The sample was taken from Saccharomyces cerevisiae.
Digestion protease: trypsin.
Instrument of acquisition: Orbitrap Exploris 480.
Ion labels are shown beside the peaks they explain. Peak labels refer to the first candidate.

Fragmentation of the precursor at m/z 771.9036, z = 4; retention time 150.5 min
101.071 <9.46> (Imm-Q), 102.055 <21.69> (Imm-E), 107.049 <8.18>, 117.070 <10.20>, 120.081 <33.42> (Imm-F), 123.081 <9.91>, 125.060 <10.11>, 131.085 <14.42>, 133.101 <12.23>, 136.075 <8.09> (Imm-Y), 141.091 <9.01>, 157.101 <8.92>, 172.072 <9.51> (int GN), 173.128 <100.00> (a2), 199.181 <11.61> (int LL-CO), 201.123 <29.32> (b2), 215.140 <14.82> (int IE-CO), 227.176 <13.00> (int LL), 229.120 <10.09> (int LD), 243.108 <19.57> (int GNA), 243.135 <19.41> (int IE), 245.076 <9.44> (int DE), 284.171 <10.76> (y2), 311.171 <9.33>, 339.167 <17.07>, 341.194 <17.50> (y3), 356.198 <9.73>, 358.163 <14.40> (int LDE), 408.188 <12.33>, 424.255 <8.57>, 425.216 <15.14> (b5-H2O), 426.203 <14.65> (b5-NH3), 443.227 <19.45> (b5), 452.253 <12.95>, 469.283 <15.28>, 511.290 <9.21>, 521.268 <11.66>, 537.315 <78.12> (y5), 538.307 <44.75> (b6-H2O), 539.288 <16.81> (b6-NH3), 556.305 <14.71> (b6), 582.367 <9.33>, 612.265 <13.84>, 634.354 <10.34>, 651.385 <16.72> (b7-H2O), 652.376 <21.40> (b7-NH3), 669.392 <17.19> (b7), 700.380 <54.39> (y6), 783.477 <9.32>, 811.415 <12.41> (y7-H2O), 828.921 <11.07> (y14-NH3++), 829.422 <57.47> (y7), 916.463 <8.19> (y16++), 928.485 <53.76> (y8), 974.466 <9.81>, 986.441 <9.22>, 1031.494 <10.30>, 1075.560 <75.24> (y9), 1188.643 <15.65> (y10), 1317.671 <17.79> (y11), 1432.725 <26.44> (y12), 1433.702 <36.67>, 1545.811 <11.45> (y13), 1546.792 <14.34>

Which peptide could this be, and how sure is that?
SIGNALLIELNDGTQLDEIFVEYPVGHK
Probability correct: 99%

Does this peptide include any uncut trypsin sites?
It has none.

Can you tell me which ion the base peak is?
It is a2 at m/z 173.128: the first 2 residues (SI), charge 1+, minus CO.

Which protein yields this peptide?
Probable 2-methylcitrate dehydratase (PDH1, Q12428), residues 433 to 460.

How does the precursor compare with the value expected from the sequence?
Expected m/z 771.9027; deviation +1.2 ppm.